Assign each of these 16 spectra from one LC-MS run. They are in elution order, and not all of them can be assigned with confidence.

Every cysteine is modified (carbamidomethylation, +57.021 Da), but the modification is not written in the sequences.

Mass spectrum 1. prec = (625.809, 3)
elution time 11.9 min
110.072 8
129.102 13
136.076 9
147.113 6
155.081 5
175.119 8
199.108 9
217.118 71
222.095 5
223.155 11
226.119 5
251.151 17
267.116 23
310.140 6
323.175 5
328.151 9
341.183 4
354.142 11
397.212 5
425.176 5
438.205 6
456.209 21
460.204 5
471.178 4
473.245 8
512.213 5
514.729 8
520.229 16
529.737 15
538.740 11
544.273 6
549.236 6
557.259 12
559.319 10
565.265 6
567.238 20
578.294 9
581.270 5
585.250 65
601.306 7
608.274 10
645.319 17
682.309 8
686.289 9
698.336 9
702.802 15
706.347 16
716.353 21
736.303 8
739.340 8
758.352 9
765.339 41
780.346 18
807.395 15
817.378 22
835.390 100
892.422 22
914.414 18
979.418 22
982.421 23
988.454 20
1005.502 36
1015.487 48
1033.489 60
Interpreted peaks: no ion series assigned
Suggested sequence: no peptide assigned
Measured neutral mass: 1874.405 Da

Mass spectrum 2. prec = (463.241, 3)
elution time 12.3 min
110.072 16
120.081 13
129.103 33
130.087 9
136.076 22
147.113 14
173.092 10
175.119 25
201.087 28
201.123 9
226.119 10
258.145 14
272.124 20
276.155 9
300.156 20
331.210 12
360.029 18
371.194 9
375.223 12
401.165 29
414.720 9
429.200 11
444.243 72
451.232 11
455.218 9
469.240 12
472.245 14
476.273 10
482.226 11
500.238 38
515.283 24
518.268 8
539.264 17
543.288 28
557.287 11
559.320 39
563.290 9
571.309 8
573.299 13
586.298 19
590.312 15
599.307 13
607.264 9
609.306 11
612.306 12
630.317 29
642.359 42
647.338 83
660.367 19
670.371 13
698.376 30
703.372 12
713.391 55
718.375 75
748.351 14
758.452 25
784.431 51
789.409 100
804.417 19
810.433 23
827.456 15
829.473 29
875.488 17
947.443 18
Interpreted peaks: no ion series assigned
Suggested sequence: unidentified
Measured neutral mass: 1386.701 Da

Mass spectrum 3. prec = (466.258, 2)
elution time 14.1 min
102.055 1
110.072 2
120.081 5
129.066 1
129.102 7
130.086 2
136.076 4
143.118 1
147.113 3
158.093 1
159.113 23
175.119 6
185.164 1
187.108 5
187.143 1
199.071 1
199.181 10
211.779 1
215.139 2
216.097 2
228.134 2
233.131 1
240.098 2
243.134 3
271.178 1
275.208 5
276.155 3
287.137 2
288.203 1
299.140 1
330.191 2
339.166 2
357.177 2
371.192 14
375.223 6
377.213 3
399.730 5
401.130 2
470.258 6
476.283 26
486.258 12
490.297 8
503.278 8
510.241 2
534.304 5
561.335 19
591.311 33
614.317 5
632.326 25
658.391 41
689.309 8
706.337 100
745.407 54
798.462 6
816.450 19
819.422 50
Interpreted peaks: 102.055 [Imm-E], 129.102 [y1-H2O], 130.086 [y1-NH3], 147.113 [y1], 159.113 [a2], 187.108 [b2], 276.155 [y2], 339.166 [int EQV-H2O], 357.177 [int EQV], 371.192 [int LEQ], 375.223 [y3], 470.258 [int VLEQ], 486.258 [y4-NH3], 503.278 [y4], 614.317 [y5-H2O], 632.326 [y5], 745.407 [y6]
Suggested sequence: SVLEQVEK - 98%
Mods: none
Theoretical neutral mass: 930.5022 Da
Backbone bonds with an ion: 6 of 7
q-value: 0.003
Measured neutral mass: 930.501 Da
Residues whose order the peaks leave open: S1-V2

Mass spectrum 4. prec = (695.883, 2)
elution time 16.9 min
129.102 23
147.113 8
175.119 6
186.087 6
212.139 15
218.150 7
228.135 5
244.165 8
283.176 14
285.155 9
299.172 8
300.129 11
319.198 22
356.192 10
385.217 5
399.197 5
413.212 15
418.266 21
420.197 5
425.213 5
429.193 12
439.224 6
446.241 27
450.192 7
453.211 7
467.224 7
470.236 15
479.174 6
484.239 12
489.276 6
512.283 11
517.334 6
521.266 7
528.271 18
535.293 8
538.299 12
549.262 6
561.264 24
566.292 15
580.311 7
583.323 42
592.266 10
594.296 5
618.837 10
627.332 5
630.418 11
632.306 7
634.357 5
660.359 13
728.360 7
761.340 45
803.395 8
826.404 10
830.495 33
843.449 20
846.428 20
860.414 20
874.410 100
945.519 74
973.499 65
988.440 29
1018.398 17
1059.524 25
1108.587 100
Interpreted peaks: no ion series assigned
Suggested sequence: none found
Measured neutral mass: 1389.751 Da

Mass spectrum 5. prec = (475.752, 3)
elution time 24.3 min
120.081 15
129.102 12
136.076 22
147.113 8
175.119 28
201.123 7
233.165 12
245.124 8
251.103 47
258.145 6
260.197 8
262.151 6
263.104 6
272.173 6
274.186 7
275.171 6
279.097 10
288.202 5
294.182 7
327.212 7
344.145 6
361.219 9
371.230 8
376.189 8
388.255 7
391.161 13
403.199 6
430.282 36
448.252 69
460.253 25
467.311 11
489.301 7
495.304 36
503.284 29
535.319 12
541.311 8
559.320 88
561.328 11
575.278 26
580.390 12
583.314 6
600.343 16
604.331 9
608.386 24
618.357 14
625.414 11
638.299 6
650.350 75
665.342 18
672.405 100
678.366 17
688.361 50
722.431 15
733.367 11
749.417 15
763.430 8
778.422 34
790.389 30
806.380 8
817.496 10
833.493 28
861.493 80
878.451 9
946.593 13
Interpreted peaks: no ion series assigned
Suggested sequence: unknown
Measured neutral mass: 1424.234 Da

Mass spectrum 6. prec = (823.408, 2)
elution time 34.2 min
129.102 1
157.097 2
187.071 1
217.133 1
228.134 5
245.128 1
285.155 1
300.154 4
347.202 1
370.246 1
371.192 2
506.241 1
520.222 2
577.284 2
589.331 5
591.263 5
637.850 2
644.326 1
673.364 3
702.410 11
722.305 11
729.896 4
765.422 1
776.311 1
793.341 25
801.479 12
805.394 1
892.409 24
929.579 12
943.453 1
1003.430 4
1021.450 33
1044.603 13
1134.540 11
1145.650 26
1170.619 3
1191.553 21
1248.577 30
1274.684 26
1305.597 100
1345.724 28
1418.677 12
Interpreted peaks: 129.102 [a2], 157.097 [b2], 228.134 [b3], 285.155 [int LGGG], 300.154 [int GLE], 520.222 [y4], 591.263 [y5], 722.305 [y6], 776.311 [y7-NH3], 793.341 [y7], 892.409 [y8], 1003.430 [y9-H2O], 1021.450 [y9], 1134.540 [y10], 1191.553 [y11], 1248.577 [y12], 1305.597 [y13], 1418.677 [y14]
Suggested sequence: GVALGGGLEVAMACNAR - 99%
Mods: only the fixed ones
Theoretical neutral mass: 1644.8076 Da
Backbone bonds with an ion: 12 of 16
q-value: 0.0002
Measured neutral mass: 1644.801 Da
Residues whose order the peaks leave open: G1-V2, C14-R17

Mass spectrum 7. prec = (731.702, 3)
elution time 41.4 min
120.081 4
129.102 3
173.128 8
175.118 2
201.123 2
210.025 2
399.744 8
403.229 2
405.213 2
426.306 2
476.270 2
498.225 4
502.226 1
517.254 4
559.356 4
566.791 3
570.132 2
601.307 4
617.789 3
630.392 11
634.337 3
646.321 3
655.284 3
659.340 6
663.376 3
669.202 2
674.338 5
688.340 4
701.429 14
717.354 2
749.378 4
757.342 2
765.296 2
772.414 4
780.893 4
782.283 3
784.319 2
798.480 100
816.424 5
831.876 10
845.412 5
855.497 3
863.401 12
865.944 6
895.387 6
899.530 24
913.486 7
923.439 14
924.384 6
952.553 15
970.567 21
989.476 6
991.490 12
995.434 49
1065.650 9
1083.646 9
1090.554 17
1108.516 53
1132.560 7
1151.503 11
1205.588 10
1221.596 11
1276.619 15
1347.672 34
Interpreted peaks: 175.118 [y1], 659.340 [b6], 772.414 [b7], 924.384 [y8], 1108.516 [y10], 1221.596 [y11]
Suggested sequence: TMLAELIEALALEASMAEMR - 35%
Measured neutral mass: 2192.084 Da

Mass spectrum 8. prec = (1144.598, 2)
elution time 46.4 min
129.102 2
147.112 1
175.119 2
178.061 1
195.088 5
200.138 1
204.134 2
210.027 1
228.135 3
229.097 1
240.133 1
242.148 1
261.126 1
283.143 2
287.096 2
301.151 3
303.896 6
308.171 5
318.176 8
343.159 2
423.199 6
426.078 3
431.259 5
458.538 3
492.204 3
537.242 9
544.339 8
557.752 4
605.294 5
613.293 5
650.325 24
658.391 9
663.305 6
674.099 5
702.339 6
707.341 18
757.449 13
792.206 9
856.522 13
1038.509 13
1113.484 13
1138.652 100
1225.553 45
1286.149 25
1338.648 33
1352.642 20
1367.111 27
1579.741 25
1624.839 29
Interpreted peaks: no ion series assigned
Suggested sequence: not identified
Measured neutral mass: 2287.181 Da

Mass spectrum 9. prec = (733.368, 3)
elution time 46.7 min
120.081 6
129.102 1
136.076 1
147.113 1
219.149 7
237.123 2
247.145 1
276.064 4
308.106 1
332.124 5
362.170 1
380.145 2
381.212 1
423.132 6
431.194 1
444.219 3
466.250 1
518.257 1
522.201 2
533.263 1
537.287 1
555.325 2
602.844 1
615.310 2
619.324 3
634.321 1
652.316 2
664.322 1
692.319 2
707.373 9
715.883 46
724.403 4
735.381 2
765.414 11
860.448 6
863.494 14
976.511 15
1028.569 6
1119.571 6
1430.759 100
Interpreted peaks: 120.081 [Imm-F], 129.102 [y1-H2O], 136.076 [Imm-Y], 147.113 [y1], 237.123 [a2], 380.145 [b3], 533.263 [y5], 634.321 [y6], 860.448 [y15++], 1028.569 [y10]
Suggested sequence: TYDVPFYHFPILATNNASK - 90%
Mods: none
Theoretical neutral mass: 2197.0844 Da
Backbone bonds with an ion: 6 of 18
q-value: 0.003
Measured neutral mass: 2197.082 Da
Residues whose order the peaks leave open: T1-D3, P5-F9, P10-A13, N15-S18

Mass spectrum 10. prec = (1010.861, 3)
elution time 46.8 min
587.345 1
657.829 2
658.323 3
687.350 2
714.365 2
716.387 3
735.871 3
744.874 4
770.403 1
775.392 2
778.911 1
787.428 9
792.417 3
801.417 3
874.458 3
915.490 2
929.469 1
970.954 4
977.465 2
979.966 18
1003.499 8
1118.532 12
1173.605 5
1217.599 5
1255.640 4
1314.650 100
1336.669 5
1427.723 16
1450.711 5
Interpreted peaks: no ion series assigned
Suggested sequence: not identified
Measured neutral mass: 3029.561 Da

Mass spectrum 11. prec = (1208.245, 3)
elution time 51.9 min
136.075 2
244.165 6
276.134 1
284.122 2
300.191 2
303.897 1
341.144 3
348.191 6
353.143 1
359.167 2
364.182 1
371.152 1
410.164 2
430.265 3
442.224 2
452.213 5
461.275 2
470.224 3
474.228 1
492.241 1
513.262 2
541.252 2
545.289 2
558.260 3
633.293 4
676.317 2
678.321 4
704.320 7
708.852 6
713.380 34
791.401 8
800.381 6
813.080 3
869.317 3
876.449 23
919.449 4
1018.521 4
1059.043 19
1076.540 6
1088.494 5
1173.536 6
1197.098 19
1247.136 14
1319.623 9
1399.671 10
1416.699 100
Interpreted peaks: no ion series assigned
Suggested sequence: no reliable match
Measured neutral mass: 3621.713 Da

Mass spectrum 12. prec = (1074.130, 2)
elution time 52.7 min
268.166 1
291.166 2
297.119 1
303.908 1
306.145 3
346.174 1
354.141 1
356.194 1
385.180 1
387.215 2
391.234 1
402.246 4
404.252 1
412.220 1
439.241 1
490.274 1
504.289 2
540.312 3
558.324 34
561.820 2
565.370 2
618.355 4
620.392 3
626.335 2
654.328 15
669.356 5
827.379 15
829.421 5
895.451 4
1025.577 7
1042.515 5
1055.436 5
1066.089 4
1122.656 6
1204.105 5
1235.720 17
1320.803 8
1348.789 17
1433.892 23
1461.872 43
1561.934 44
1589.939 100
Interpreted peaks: 268.166 [int PGL], 291.166 [y3], 387.215 [b3], 404.252 [y4], 412.220 [int PGLSG], 540.312 [y6-H2O], 558.324 [y6], 561.820 [b10++], 565.370 [int PLLLQ], 618.355 [b11++], 669.356 [y7-NH3], 1025.577 [b9], 1122.656 [b10], 1235.720 [b11], 1320.803 [a12], 1348.789 [b12], 1433.892 [a13], 1461.872 [b13], 1589.939 [b14]
Suggested sequence: VMRPLEVISPLLLQPGLSGK - 90%
Mods: none
Theoretical neutral mass: 2146.2548 Da
Backbone bonds with an ion: 9 of 19
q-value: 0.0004
Measured neutral mass: 2146.245 Da
Residues whose order the peaks leave open: V1-R3, P4-S9, P15-G16, S18-K20

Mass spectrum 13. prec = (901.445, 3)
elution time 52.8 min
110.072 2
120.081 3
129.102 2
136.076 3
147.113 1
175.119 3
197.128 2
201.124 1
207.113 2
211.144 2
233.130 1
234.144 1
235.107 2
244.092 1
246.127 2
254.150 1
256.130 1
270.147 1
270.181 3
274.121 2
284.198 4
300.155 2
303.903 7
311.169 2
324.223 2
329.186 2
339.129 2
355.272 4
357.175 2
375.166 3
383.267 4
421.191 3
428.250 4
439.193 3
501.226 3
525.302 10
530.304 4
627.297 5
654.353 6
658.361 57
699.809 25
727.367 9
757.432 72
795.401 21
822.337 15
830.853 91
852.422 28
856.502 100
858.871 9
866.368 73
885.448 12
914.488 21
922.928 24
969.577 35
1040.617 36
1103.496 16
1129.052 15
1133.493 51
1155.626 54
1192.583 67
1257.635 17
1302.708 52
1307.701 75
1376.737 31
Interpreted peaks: no ion series assigned
Suggested sequence: unknown
Measured neutral mass: 2701.313 Da

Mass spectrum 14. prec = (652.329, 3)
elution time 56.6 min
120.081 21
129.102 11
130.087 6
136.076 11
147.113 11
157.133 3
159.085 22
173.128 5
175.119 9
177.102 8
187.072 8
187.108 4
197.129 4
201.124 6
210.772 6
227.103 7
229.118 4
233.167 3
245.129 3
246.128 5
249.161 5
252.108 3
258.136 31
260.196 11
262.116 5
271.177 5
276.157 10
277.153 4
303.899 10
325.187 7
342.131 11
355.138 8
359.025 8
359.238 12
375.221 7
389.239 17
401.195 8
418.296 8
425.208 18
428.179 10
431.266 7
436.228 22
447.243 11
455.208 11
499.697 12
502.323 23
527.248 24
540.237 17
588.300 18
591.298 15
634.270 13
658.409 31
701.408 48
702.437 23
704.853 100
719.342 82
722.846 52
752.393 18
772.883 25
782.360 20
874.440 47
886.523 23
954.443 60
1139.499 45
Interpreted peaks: no ion series assigned
Suggested sequence: none found
Measured neutral mass: 1953.965 Da

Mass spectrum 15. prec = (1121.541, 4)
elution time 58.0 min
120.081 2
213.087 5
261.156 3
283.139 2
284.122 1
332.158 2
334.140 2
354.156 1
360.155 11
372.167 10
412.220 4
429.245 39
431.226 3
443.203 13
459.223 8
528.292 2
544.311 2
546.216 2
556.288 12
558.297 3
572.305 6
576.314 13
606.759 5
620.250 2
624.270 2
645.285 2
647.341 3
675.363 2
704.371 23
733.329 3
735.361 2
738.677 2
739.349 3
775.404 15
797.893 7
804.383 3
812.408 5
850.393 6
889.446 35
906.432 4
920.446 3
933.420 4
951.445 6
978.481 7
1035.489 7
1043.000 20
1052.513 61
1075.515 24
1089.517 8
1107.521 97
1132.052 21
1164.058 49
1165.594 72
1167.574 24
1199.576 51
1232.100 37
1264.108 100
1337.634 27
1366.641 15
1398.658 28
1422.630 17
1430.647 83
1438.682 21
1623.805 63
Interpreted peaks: no ion series assigned
Suggested sequence: no peptide assigned
Measured neutral mass: 4482.135 Da

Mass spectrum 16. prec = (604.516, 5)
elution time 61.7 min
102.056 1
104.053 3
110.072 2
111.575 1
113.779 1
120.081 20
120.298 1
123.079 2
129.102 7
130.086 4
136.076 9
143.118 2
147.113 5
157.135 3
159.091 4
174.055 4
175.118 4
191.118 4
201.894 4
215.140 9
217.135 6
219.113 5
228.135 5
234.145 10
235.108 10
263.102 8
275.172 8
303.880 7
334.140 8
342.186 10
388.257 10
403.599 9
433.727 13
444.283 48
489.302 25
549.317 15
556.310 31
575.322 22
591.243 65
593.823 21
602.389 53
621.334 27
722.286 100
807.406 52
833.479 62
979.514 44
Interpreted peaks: 102.056 [Imm-E], 104.053 [Imm-M], 110.072 [Imm-H], 120.081 [Imm-F], 129.102 [y1-H2O], 130.086 [y1-NH3], 147.113 [y1], 191.118 [int FA-CO], 219.113 [int FA], 228.135 [int NI], 234.145 [y2], 235.108 [int DF-CO], 263.102 [int DF], 334.140 [int DFA], 342.186 [int PMI], 444.283 [y4], 591.243 [b5], 722.286 [b6], 833.479 [y7]
Suggested sequence: KDMTDMLDFAALHNIKPMIELFPLSK - 90%
Mods: none
Theoretical neutral mass: 3017.5428 Da
Backbone bonds with an ion: 6 of 25
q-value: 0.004
Measured neutral mass: 3017.544 Da
Residues whose order the peaks leave open: K1-D5, L7-I19, E20-F22, P23-L24

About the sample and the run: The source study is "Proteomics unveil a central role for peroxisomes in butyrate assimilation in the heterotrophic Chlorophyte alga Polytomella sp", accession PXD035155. The material is from Polytomella sp. SAG 198.80. Sample details: strain: SAG 198.80; material: cells; medium: HBP medium with butyrate (1 gC/L); time: exponential growth phase. Peptides were generated by digestion with trypsin. Instrument used: Q Exactive HF.